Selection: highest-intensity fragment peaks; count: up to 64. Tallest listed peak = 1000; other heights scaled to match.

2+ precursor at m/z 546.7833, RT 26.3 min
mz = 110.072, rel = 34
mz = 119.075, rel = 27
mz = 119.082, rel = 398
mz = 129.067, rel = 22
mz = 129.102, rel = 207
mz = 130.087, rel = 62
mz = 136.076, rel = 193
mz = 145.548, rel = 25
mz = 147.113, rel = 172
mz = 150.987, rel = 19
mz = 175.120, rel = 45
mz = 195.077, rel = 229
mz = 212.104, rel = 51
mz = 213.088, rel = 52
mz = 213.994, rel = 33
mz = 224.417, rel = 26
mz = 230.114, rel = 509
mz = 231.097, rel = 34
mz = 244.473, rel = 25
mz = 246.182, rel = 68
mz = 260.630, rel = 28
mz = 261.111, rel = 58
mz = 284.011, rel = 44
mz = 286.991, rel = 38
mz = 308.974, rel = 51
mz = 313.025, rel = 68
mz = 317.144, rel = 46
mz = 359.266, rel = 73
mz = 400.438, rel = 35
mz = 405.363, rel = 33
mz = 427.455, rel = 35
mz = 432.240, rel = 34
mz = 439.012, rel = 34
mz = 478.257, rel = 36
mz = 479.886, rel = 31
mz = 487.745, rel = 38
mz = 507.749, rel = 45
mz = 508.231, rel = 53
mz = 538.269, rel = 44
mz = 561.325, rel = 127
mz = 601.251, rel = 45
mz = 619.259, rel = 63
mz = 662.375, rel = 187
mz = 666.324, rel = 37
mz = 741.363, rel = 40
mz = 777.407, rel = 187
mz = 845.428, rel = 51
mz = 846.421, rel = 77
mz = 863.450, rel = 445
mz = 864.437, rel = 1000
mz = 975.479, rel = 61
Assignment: TQSNTSDLVK
Assignment confidence: confident, 99%
Alternative assignments: none
Modified residues: none | Calculated monoisotopic mass: 1091.5459 Da | Mass error: +5.7 ppm | Bonds covered: 7 of 9 | Protein: Protein inturned (INTU, Q9ULD6) | Neutral mass: 1091.552 Da | Order not fixed by the main ion series: T1-Q2, S6-D7
Fragment annotation: {"y1": 147.113, "y2": 246.182, "y3": 359.266, "y5": 561.325, "y6": 662.375, "y8": 863.450, "b2": 230.114, "b3": 317.144, "y1-H2O": 129.102, "y1-NH3": 130.087, "y8-NH3": 846.421, "y9-NH3++": 487.745, "b2-H2O": 212.104, "b2-NH3": 213.088, "parent-NH3++": 538.269}

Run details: Derived from Homo sapiens. Cleavage enzyme: trypsin. Spectra were acquired by HCD fragmentation.